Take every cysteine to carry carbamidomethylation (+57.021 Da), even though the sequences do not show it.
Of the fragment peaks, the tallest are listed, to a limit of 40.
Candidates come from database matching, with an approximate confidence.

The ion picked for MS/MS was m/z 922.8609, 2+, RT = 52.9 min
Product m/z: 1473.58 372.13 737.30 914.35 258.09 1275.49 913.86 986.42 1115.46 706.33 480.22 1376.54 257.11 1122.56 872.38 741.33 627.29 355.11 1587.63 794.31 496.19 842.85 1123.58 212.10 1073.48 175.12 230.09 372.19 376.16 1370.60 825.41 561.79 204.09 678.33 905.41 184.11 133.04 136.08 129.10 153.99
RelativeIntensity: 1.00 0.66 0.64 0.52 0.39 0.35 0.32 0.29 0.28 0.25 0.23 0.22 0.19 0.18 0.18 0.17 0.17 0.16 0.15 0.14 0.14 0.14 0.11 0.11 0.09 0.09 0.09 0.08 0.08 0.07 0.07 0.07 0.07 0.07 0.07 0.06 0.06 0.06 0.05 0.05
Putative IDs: {"CPNPTCENMNFSW(diox)R": "90%"}
PTMs: dioxidation on W13
Chemical formula: C75H109N23O26S3
Calculated mass: 1843.7076 Da
Precursor error: -0.2 ppm
Explained intensity: 80%
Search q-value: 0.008
Source protein: RNA-binding protein FUS (FUS, P35637)
Protein positions: 428-441
Precursor neutral mass: 1843.707 Da
Residues the ladder does not order: S12-W13
Fragment annotation:
133.04: a1
175.12: y1
184.11: internal PN-28
212.10: internal PN
230.09: a2
258.09: b2
355.11: b3-17
372.13: b3
376.16: y2-17
480.22: y3
627.29: y4
737.30: y11^2
741.33: y5
794.31: y12^2
842.85: y13^2
872.38: y6
913.86: parent-18^2
914.35: parent-17^2
986.42: y7
1115.46: y8
1275.49: y9
1376.54: y10
1473.58: y11
1587.63: y12

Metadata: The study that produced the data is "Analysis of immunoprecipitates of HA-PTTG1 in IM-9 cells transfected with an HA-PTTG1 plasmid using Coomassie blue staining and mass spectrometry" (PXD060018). The sample was sourced from Homo sapiens. Sample conditions: strain: IM-9; material: cells; genotype: overexpression of HA-PTTG1; treatment: anti-HA immunoprecipitation (bait HA-PTTG1); extract: anti-HA agarose immunoprecipitate, SDS-PAGE gel bands. Digest: trypsin. Which instrument and fragmentation? LTQ Orbitrap and HCD.